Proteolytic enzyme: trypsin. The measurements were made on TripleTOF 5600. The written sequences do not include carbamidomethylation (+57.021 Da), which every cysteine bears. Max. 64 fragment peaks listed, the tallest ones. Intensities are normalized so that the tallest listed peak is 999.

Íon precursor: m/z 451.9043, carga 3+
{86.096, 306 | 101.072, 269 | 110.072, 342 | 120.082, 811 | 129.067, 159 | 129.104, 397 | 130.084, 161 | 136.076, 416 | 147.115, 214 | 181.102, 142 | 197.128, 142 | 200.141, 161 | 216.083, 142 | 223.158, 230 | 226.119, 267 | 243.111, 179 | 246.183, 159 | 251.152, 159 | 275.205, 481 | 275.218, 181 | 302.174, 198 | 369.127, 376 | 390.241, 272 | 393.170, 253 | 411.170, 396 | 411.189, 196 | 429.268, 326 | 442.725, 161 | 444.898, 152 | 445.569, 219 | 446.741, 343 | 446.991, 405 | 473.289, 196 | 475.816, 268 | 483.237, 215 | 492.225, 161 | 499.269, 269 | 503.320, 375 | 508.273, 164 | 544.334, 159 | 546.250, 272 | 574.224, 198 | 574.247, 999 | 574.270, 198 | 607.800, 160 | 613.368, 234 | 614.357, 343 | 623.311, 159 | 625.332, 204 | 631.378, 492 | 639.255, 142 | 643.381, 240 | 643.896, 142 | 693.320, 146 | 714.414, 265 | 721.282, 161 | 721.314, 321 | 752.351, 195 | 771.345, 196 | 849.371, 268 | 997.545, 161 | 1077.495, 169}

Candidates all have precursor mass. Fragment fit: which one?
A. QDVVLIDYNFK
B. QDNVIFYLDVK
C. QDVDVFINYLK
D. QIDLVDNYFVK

Select D (QIDLVDNYFVK). The b and y ions that match come to 1 for A, 2 for B, 1 for C and 6 for D.

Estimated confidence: probable
Ions assigned: {"120.082": "immonium F", "136.076": "immonium Y", "129.104": "y1-H2O+", "86.096": "immonium L/I", "101.072": "a1+", "499.269": "y8++", "147.115": "y1+", "130.084": "y1-NH3+", "442.725": "y7++", "997.545": "y8+", "246.183": "y2+", "197.128": "y3++"}